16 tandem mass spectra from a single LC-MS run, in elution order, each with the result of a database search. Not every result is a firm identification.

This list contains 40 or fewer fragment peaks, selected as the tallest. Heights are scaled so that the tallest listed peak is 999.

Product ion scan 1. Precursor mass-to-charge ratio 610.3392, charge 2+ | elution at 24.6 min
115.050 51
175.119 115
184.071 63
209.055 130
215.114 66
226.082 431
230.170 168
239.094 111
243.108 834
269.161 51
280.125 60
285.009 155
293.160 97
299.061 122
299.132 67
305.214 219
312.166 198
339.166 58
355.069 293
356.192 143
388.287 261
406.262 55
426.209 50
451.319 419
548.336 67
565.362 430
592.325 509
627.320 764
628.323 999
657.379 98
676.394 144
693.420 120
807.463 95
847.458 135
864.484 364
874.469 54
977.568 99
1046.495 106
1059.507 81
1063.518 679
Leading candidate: NQIGNQNK(+304.21)
ID confidence: confident
Formula: C44[13C]7H87N15[15N]2O17
Cleavages seen: 6 of 7
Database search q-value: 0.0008
Assignments:
215.114,a2
226.082,b2-17
243.108,b2
305.214,tag ion
339.166,b3-17
356.192,b3
451.319,y1
548.336,y2-17
565.362,y2
676.394,y3-17
693.420,y3
807.463,y4
847.458,y5-17
864.484,y5
977.568,y6

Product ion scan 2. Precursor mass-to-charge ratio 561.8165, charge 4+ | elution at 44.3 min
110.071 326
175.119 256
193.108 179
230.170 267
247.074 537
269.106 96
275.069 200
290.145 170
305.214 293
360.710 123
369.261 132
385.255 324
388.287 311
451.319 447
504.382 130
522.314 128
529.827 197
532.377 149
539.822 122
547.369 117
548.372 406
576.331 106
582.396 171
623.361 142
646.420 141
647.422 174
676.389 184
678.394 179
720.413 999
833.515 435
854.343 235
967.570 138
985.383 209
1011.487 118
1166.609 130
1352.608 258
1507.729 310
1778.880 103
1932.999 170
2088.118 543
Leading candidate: (+304.21)-K(+304.21)PEDW(+31.99)DERPK(+304.21)
ID confidence: fairly confident
Formula: C81[13C]21H161N19[15N]6O30
Cleavages seen: 5 of 9
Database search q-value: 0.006
Assignments:
305.214,tag ion
369.261,b1(2+)
451.319,y1
539.822,b4(2+)
548.372,y2
833.515,y4
1166.609,y6
1507.729,y9

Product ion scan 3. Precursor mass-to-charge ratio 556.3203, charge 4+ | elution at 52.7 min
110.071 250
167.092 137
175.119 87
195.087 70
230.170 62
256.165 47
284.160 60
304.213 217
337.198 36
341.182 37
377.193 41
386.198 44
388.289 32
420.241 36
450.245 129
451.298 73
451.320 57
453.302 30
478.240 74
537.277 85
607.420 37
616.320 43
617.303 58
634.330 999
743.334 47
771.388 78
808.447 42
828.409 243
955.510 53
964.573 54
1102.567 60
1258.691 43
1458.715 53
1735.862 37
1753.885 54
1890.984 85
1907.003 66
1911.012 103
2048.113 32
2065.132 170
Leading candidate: (+304.21)-NK(+304.21)YEDEIN(+0.98)K(+304.21)R
ID confidence: tentative
Assignments:
175.119,y1
304.213,y2(2+)
607.420,y2
964.573,y5
1258.691,b5

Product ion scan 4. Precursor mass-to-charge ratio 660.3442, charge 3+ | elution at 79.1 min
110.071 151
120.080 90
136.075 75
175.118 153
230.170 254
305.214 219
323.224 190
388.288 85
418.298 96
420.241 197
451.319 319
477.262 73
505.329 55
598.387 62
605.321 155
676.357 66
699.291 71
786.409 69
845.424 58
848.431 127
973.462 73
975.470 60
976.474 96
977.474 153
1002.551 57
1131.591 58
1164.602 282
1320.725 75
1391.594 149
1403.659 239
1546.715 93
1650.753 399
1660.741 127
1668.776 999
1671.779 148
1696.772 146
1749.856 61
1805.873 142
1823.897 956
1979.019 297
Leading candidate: unidentified

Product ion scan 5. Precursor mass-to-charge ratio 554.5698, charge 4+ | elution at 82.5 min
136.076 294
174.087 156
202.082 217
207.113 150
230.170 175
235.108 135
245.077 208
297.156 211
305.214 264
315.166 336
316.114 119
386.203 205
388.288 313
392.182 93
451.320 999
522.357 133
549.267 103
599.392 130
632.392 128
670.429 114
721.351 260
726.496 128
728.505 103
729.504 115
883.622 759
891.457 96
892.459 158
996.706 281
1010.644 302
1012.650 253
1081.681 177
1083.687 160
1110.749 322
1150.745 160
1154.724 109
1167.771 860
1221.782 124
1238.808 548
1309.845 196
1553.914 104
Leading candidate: NSIAYLDEAAGNLK(+304.21)K(+304.21)
ID confidence: confident
Formula: C86[13C]14H165N21[15N]4O30
Cleavages seen: 12 of 14
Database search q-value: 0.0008
Assignments:
136.076,imm(Y)
174.087,a2
202.082,b2
207.113,int AY-28
235.108,int AY
245.077,int DE
297.156,b3-18
305.214,tag ion
315.166,b3
316.114,int DEA
386.203,b4
392.182,int YLD
451.320,y1
549.267,b5
883.622,y2
996.706,y3
1110.749,y4
1150.745,y5-17
1167.771,y5
1221.782,y6-17
1238.808,y6
1309.845,y7
1553.914,y9

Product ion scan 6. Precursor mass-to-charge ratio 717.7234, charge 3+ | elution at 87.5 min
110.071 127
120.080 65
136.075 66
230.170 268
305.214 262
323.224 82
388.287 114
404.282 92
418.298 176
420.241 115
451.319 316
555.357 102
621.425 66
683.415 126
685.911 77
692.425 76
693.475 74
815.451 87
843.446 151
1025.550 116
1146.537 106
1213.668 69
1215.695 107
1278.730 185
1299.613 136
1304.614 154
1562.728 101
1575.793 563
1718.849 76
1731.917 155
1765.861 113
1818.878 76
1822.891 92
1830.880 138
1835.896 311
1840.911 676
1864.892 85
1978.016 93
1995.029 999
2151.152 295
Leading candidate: (+304.21)-DAGYGGISLAVEGPSK(+304.21) + a sodium ion in place of a proton (+21.982 Da) (site open)
ID confidence: tentative
Assignments:
136.075,imm(Y)
305.214,tag ion
420.241,b1
451.319,y1
692.425,y4
843.446,y5
1213.668,y9
1731.917,y15
2151.152,prec

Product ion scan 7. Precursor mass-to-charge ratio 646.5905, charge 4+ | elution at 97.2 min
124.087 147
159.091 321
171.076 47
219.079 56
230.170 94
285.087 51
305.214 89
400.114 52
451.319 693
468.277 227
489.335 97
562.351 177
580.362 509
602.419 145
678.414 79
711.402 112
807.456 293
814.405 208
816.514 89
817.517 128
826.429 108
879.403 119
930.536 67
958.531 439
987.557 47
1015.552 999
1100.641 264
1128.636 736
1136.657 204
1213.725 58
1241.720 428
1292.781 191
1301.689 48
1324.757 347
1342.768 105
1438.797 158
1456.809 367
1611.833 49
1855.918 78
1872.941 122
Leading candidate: (+304.21)-YPIE(+14.02)HGIITNWDDMEK(+304.21)
ID confidence: doubtful
Assignments:
159.091,imm(W)
305.214,tag ion
451.319,y1
468.277,b1
562.351,y2-18
580.362,y2
678.414,b3
711.402,y3
826.429,y4
930.536,a5
958.531,b5
987.557,a6
1015.552,b6
1100.641,a7
1128.636,b7
1213.725,a8
1241.720,b8
1324.757,b9-18
1342.768,b9
1438.797,b10-18
1456.809,b10
1855.918,b13-17
1872.941,b13

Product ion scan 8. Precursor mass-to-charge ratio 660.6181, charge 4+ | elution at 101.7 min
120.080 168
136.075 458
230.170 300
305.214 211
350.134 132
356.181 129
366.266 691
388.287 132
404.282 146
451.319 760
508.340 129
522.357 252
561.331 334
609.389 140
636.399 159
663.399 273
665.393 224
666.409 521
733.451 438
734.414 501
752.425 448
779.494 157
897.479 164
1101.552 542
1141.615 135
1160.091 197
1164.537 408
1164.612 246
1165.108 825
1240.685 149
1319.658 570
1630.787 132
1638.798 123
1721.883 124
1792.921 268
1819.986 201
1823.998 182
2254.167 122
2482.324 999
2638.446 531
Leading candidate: no peptide assigned

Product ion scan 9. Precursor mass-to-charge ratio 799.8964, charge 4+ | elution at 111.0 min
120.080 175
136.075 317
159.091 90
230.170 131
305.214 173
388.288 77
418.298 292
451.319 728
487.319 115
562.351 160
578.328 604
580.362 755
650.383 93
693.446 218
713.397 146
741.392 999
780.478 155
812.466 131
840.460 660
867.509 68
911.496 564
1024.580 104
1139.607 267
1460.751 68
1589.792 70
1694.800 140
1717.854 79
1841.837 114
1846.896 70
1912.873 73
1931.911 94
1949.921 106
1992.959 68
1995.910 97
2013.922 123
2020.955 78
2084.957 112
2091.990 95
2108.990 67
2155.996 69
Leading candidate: (+304.21)-LC(+57.02)YVALDFEQEM(+15.99)ATAASSSSLEK(+304.21) and a sodium ion in place of a proton (+21.982 Da), position not fixed by the fragments
ID confidence: fairly confident
Assignments:
120.080,imm(F)
136.075,imm(Y)
305.214,tag ion
418.298,b1
451.319,y1
562.351,y2-18
578.328,b2
580.362,y2
693.446,y3
713.397,a3
741.392,b3
780.478,y4
812.466,a4
840.460,b4
867.509,y5
911.496,b5
1024.580,b6
1139.607,b7
1694.800,b11
1841.837,b12
1846.896,y15-64
1912.873,b13
1949.921,b14-64
1995.910,b14-18
2013.922,b14
2020.955,b15-64
2084.957,b15
2091.990,b16-64
2108.990,y17-64
2155.996,b16

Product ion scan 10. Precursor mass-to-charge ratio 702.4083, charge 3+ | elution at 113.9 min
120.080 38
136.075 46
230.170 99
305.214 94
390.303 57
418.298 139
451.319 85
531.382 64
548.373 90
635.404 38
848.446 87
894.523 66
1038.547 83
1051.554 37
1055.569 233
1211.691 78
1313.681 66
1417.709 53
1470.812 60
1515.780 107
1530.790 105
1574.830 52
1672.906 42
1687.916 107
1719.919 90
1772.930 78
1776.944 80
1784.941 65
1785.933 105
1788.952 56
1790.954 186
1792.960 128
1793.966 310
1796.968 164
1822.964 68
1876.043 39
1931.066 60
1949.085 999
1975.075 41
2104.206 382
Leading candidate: unidentified

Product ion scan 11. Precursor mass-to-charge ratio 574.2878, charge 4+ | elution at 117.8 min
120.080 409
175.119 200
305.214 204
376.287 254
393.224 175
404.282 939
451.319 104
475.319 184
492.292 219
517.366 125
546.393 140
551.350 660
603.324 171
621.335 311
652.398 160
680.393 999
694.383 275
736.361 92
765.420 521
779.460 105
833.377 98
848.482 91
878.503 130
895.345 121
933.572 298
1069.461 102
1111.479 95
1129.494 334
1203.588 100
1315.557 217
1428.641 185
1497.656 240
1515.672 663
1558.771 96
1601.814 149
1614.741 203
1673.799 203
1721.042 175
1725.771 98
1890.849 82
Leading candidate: (+304.21)-VFEVSLADLQNDEVAFR with a calcium ion in place of two protons (+37.947 Da) (unlocalised)
ID confidence: fairly confident
Assignments:
120.080,imm(F)
175.119,y1
305.214,tag ion
376.287,a1
393.224,y3
404.282,b1
492.292,y4
551.350,b2
603.324,y5-18
621.335,y5
652.398,a3
680.393,b3
736.361,y6
779.460,b4
833.377,y7-17
848.482,b5-18
1203.588,b8
1315.557,y11
1428.641,y12
1497.656,y13-18
1515.672,y13
1558.771,b11
1614.741,y14
1673.799,b12
1725.771,y15-18
1890.849,y16

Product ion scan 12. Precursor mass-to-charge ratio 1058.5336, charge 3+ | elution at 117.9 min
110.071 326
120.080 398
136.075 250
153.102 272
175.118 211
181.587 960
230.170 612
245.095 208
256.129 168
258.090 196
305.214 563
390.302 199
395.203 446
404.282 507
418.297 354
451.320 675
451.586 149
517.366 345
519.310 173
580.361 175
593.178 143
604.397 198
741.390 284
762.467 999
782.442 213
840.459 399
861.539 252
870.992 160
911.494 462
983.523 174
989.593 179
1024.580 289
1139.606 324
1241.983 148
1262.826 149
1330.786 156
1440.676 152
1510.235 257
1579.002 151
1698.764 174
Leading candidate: (+304.21)-VISTGVQAGIPM(+15.99)PC(+57.02)FTTALSFYDGYR at M+2
ID confidence: leaning
Could also be: (+304.21)-VISTGVQAGIP(+15.99)MPC(+57.02)FTTALSFYDGYR at M+2 - doubtful; (+304.21)-VISTGVQAGIPMP(+15.99)C(+57.02)FTTALSFYDGYR at M+2 - doubtful
These differ only in where the modification sits.
Assignments, assuming the first:
120.080,imm(F)
136.075,imm(Y)
175.118,y1
305.214,tag ion
395.203,y3
404.282,b1
517.366,b2
604.397,b3
762.467,b5
861.539,b6
989.593,b7
1440.676,y12

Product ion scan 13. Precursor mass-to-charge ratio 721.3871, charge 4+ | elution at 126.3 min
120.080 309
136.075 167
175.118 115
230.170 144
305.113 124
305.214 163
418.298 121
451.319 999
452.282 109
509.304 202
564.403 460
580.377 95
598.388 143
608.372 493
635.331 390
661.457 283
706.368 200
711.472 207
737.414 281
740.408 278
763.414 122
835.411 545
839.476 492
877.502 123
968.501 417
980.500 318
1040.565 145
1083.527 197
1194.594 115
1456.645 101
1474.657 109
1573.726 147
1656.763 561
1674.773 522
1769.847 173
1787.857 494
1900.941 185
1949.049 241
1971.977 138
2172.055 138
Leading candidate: (+304.21)-SQDAEVGDGTTSVTLLAAEFLK(+304.21) + a sodium ion in place of a proton (+21.982 Da) (site open)
ID confidence: fairly confident
Assignments:
120.080,imm(F)
305.214,tag ion
451.319,y1
564.403,y2
635.331,b3
706.368,b4
711.472,y3
835.411,b5
1456.645,b12-18
1474.657,b12
1573.726,b13
1656.763,b14-18
1674.773,b14
1769.847,b15-18
1787.857,b15
1900.941,b16
1949.049,y16
1971.977,b17
2172.055,b19

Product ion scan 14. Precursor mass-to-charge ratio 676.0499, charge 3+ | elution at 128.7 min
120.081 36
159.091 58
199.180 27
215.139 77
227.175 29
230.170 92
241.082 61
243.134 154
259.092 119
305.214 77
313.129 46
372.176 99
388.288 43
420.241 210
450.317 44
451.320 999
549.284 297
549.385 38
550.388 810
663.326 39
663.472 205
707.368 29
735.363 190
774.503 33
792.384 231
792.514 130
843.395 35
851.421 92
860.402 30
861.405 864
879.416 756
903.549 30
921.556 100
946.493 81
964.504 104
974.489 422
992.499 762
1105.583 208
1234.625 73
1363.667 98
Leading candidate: (+304.21)-N(+0.98)EWGSLLEELVK(+304.21)
ID confidence: confident
Formula: C80[13C]14H150N16[15N]4O28
Cleavages seen: 11 of 11
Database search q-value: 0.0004
Assignments:
159.091,imm(W)
199.180,int LL-28
215.139,int LE-28
227.175,int LL
241.082,int EE-18
243.134,int LE
259.092,int EE
305.214,tag ion
372.176,int LEE
420.241,b1
451.320,y1
549.284,b2
550.388,y2
663.472,y3
707.368,a3
735.363,b3
774.503,y4-18
792.384,b4
792.514,y4
851.421,a5
861.405,b5-18
879.416,b5
903.549,y5-18
921.556,y5
964.504,a6
974.489,b6-18
992.499,b6
1105.583,b7
1234.625,b8
1363.667,b9

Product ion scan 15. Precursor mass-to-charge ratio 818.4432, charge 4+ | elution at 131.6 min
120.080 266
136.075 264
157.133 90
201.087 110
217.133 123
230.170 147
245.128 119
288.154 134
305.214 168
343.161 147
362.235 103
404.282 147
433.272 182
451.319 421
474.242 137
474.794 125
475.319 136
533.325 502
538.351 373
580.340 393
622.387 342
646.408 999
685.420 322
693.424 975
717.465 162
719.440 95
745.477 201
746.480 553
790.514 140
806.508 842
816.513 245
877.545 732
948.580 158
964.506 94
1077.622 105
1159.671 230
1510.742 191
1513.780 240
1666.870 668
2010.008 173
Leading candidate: (+304.21)-QFLLAAEAIDDIPFGITSNSGVFSK(+304.21) with a sodium ion in place of a proton (+21.982 Da) (unlocalised)
ID confidence: fairly confident
Assignments:
120.080,imm(F)
201.087,int AE
217.133,int PF-28
245.128,int PF
305.214,tag ion
343.161,int AAEA
433.272,b1
451.319,y1
538.351,y2
580.340,b2
685.420,y3
693.424,b3
806.508,b4
877.545,b5
948.580,b6
1077.622,b7
1513.780,b11
2010.008,y16

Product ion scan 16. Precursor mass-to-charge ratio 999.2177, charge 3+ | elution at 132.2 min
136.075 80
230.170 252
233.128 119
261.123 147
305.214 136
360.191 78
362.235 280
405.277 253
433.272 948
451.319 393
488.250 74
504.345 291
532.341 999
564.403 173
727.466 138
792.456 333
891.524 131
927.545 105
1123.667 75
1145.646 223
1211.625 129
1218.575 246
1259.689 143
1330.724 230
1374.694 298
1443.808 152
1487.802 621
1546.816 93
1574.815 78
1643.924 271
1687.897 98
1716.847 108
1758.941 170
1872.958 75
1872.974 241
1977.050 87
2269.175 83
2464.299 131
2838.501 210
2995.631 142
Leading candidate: (+304.21)-GAVPYVQAFDSLLANPVAEYLK(+304.21), carrying a sodium ion in place of a proton (+21.982 Da) at an undetermined site
ID confidence: fairly confident
Assignments:
136.075,imm(Y)
233.128,int PY-28
261.123,int PY
305.214,tag ion
360.191,int VPY
362.235,b1
405.277,a2
433.272,b2
451.319,y1
488.250,int PYVQ
504.345,a3
532.341,b3
564.403,y2
727.466,y3
792.456,b5
891.524,b6
927.545,y5
1123.667,y7
1374.694,b10
1546.816,a12
1574.815,b12
1687.897,b13
1758.941,b14
1872.974,b15
1977.050,y15
2269.175,b19
2464.299,y19
2995.631,prec

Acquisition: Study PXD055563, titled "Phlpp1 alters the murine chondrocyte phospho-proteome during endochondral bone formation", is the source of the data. The material is from Mus musculus. Sample conditions: material: chondrocytes; extract: total protein (unenriched); fraction: 03. Protease used: trypsin. These spectra were measured on Orbitrap Fusion Lumos.